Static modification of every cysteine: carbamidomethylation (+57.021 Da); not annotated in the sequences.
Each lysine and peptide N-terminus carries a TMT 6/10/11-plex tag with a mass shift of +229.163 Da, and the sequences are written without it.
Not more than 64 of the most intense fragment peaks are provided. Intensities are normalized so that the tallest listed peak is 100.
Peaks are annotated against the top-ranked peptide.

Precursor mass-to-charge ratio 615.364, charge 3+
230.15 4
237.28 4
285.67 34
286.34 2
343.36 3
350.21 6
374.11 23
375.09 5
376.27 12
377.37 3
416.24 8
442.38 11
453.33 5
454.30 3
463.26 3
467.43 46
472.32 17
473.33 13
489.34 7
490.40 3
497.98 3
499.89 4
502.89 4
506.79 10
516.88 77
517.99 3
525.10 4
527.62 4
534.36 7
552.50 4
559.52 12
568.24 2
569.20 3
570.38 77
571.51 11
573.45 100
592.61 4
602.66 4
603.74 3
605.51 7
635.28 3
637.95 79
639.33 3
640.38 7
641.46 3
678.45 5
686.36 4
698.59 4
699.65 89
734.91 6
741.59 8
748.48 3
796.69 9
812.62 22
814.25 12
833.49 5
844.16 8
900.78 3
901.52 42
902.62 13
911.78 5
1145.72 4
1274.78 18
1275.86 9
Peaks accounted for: 237.28 (y2^2), 285.67 (y3^2), 343.36 (b1), 350.21 (y4^2), 376.27 (y1), 377.37 (y1 isotope), 442.38 (b6-18^2), 472.32 (y6^2), 473.33 (y2), 499.89 (b7^2), 570.38 (y3), 571.51 (y3 isotope), 573.45 (b8^2), 637.95 (b9^2), 640.38 (b4), 641.46 (b4 isotope), 686.36 (b10^2), 699.65 (y4), 734.91 (b11^2), 741.59 (b5), 901.52 (b6), 902.62 (b6 isotope), 1145.72 (b8), 1274.78 (b9), 1275.86 (b9 isotope)
Match: IAILTCPFEPPK
Confidence in the match: high
Competing matches: nothing close
Molecular formula: C81[13C]8H144N16[15N]2O21S
Explained intensity: 63%
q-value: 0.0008
From protein: T-complex protein 1 subunit epsilon (CCT5, P48643)
Residues: 248-259
Protein's organism: Homo sapiens
Neutral mass: 1843.070 Da

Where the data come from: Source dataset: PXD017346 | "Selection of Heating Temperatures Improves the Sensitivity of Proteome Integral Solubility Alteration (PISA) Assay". The specimen is from Homo sapiens. The study evaluates how the choice of heating temperatures affects the sensitivity of the proteome integral solubility alteration (PISA) thermal shift assay. Human cell line lysate was treated with a ligand (here 10 mM NAD) or control, heated at selected temperatures (52 and 54 °C), and the soluble fractions were compared by TMT-based quantitative proteomics. Sample conditions: material: cell line lysate. Digestion protease: trypsin. The peptide ions were fragmented by CID; the mass spectrometer was Orbitrap Fusion. Fragments were measured at unit resolution, so match them within 0.5 m/z.